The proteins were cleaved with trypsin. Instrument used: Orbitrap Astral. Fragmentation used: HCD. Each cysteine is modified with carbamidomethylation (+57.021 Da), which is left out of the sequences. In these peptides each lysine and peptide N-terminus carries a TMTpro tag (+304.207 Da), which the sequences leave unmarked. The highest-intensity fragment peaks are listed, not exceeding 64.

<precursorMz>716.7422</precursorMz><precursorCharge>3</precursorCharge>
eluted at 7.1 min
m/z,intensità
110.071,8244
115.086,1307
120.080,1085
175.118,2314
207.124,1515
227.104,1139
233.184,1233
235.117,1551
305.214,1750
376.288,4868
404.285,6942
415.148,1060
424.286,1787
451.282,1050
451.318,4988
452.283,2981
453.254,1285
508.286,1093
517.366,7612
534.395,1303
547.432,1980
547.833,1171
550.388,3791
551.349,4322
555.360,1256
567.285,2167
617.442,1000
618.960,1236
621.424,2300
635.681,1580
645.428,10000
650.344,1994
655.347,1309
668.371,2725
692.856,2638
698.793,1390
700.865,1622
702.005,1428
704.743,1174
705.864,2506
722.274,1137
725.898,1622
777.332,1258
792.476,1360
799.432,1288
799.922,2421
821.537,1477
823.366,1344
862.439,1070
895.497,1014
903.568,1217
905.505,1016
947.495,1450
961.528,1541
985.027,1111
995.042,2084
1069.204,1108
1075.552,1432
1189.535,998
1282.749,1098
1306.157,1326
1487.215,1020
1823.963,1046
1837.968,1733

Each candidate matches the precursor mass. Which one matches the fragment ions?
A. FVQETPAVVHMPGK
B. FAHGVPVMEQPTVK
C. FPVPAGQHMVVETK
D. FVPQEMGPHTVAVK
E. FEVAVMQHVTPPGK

D, namely FVPQEMGPHTVAVK.

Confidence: confident, 99%
Identified fragments: 451.318 y1, 550.388 y2, 621.424 y3, 821.537 y5, 799.432 y12^2, 452.283 b1, 551.349 b2, 905.505 b5, 799.922 b12^2, 547.833 y8-H2O^2, 1075.552 b7-H2O, 705.864 b10-H2O^2, 424.286 a1, 110.071 imm H, 120.080 imm F, 305.214 tag ion